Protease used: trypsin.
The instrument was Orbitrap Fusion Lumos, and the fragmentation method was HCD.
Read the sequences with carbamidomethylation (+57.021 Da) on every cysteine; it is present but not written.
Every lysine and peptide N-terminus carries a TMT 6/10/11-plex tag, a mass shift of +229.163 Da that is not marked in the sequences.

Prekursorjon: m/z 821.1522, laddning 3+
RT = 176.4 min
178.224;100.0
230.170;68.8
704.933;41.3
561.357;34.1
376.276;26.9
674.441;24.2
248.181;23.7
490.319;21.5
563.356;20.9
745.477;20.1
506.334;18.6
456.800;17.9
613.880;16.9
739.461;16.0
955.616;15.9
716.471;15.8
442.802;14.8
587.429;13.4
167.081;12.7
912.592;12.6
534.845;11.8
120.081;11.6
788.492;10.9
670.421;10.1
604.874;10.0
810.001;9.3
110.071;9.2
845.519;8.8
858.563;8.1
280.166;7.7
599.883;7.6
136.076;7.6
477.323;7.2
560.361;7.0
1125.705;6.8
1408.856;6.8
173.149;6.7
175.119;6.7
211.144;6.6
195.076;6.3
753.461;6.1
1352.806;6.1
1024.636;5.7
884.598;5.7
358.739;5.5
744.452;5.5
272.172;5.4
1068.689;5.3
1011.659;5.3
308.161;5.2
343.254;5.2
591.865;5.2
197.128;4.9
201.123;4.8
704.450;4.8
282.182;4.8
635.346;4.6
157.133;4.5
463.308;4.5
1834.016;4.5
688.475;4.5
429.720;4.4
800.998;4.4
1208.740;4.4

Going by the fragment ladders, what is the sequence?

The 3+ precursor at m/z 821.1522 corresponds to a neutral mass of 2460.435 Da.

Reading from the C-terminal end, the y series starts at water plus a proton (19.018):
y1 376.276: +357.258 = K(+229.16)
y2 490.319: +114.043 = N
y3 561.357: +71.038 = A
y4 674.441: +113.084 = L/I
y5 745.477: +71.036 = A
y6 858.563: +113.086 = L/I
y7 955.616: +97.053 = P
From the final y ion to the whole peptide (MH+): 1505.83 = a gap, left open

b series read N-terminus first; origin at a proton (1.007):
b1 587.429: +586.422 = K(+229.16) with the terminal +229.16
b2 716.471: +129.042 = E
b4 912.592: +196.121 = a gap, perhaps P + V
b5 1011.659: +99.067 = V
b6 1068.689: +57.030 = G
b7 1125.705: +57.016 = G

Given the precursor mass, the b ion at 1125.705 and the y ion at 955.616 break bonds that are 381.13 apart: a gap, left open

So far the sequence reads KE[gap 196.121]VGG[gap 381.13]PLALANK, with masses in place of the unread parts. Mass does not tell L from I, so L stands for either.

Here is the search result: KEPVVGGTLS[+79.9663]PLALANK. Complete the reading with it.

196.121 Da is PV, whose residues add up to 196.121.
381.13 Da is TLS[+79.9663], whose residues add up to 381.130.
Total: 2460.433 Da calculated, 2460.435 Da from the precursor.

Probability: 99%
Interpreted peaks: 197.13 is internal PV | 211.14 is internal PL | 230.17 is tag ion | 282.18 is internal PLA | 358.74 is b2++ | 376.28 is y1+ | 456.80 is b4++ | 490.32 is y2+ | 506.33 is b5++ | 534.85 is b6++ | 561.36 is y3+ | 563.36 is b7++ | 587.43 is b1+ | 604.87 is b8-H2O++ | 613.88 is b8++ | 670.42 is b9++ | 674.44 is y4+ | 688.48 is a2+ | 704.93 is b10-H3PO4++ | 716.47 is b2+ | 745.48 is y5+ | 753.46 is b11-H3PO4++ | 788.49 is prec-H3PO4+++ | 810.00 is b12-H3PO4++ | 845.52 is b13-H3PO4++ | 858.56 is y6+ | 884.60 is a4+ | 912.59 is b4+ | 955.62 is y7+ | 1011.66 is b5+ | 1024.64 is y8-H3PO4+ | 1068.69 is b6+ | 1125.71 is b7+ | 1208.74 is b8-H2O+ | 1352.81 is y12-H3PO4+ | 1408.86 is b10-H3PO4+